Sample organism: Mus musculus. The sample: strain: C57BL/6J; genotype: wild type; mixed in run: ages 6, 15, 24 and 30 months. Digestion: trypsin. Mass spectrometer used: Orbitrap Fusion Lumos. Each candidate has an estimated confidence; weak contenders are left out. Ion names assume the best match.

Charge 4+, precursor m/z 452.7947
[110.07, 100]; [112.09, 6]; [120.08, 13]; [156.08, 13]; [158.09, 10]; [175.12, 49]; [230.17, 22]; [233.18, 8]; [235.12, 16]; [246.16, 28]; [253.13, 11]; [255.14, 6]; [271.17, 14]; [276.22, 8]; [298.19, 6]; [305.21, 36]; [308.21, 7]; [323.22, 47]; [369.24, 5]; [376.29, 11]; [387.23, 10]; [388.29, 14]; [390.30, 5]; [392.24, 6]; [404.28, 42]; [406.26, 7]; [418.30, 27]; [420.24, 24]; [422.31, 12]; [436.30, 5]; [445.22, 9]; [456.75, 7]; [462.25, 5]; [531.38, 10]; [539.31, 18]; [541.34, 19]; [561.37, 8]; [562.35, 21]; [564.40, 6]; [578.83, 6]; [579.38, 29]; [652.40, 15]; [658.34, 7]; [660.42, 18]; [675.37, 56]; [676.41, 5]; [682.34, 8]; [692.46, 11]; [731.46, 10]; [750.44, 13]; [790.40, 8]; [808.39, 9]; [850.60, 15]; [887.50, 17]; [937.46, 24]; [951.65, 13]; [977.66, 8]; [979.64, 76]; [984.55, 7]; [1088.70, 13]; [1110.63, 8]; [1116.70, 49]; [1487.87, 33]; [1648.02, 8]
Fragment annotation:
110.07: imm. H
979.64: b3
1116.70: b4
305.21: tag ion
579.38: y2
418.30: b1
562.35: y2-NH3
850.60: b2
1088.70: a4
951.65: a3
692.46: y3
561.37: y2-H2O
390.30: a1
Likeliest peptide: [TMTpro]-IK[TMTpro]EHLQK[TMTpro] (favoured); [TMTpro]-LK[TMTpro]EHLQK[TMTpro] (outside chance)